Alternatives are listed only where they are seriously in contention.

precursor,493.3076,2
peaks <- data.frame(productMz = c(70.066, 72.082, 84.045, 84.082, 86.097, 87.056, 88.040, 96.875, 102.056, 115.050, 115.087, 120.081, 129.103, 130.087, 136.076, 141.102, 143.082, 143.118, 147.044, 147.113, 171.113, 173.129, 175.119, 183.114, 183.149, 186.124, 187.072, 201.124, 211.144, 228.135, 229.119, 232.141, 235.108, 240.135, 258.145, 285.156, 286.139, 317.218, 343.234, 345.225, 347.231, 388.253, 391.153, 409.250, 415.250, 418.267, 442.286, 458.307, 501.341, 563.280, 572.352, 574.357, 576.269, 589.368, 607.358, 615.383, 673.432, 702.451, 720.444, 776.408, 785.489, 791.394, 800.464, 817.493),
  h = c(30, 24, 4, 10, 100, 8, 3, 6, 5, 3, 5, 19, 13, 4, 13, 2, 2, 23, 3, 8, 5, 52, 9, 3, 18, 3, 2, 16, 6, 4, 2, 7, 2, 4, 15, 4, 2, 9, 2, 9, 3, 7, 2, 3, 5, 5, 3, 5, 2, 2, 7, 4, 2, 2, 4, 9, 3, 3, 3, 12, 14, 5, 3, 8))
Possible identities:
  SLGINLAK[Carbamidomethyl]L (likely)
Precursor neutral mass: 984.601 Da
Matched peaks:
ion	m/z
imm L/I	86.097
imm N	87.056
a2	173.129
b2-18	183.114
b2	201.124
b3-18	240.135
b3	258.145
int GIN	285.156
y2	317.218
y3	388.253
y4	501.341
y5	615.383
y7	785.489

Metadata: Experimental condition: organism: Synechococcus; treatment: cyanophage infection. For digestion, trypsin was used. Instrument: Q Exactive; fragmentation: HCD.